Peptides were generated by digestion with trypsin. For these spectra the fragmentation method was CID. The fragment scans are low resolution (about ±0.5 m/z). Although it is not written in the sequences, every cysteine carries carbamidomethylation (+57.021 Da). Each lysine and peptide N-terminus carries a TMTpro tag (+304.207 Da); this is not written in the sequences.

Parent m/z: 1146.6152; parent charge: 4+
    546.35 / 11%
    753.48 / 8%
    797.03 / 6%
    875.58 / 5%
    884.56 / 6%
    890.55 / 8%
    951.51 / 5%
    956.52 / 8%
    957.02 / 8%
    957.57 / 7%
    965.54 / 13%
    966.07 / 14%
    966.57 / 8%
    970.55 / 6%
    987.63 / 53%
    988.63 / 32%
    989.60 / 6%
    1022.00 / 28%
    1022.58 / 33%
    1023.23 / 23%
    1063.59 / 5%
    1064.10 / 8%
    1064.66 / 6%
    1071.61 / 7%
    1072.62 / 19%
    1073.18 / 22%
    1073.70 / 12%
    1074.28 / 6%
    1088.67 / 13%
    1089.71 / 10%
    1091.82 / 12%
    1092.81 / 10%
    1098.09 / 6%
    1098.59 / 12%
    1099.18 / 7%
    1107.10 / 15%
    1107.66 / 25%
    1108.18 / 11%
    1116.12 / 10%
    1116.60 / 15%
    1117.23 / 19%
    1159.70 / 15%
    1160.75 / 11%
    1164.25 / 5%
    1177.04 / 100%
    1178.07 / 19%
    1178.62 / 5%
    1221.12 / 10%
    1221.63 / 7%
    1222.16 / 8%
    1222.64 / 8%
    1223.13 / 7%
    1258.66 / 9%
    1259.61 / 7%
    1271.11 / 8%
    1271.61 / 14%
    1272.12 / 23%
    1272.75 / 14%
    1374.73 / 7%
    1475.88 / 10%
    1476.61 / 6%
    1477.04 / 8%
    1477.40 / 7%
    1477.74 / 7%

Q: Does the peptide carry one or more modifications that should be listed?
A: No, none to report.

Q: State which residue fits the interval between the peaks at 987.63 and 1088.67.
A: The gap comes to 101.04. The residue that fits is threonine (T), residue mass 101.05.

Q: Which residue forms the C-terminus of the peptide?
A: K, that is, lysine.

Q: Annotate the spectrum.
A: y4+ at 753.48 | y5+ +H at 890.55 | y6+ +P at 987.63 | y7+ +T at 1088.67 | y8+ +A at 1159.70 | y9+ +V at 1258.66 | y19++ at 1177.04 | y21++ +TS at 1271.11 | b4+ at 1091.82 | b8++ at 797.03 | b11++ +SSY at 965.54 | b12++ +L at 1022.58 | b13++ +T at 1072.62 | b14++ +S at 1116.12 | b16++ +PD at 1222.64 | y6-NH3+ at 970.55 | b2+ or b4++ at 546.35 | y6+ isotope at 988.63 | y7+ isotope at 1089.71 | b4+ isotope at 1092.81 | y8+ isotope at 1160.75 | y9+ isotope at 1259.61

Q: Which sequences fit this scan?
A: IQLKPEQFSSYLTSPDVGFSSYELVATPHNTSK, almost certain, 99%

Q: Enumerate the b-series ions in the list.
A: b4, b8, b11, b12, b13, b14 and b16.

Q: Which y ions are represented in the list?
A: y4, y5, y6, y7, y8, y9, y19 and y21.

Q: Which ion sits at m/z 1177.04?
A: mz=1177.04; ion=y19++; description=the last 19 residues (PDVGFSSYELVATPHNTSK), charge 2+

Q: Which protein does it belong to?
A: 7SK snRNA methylphosphate capping enzyme (MEPCE, Q7L2J0), residues 640 to 672.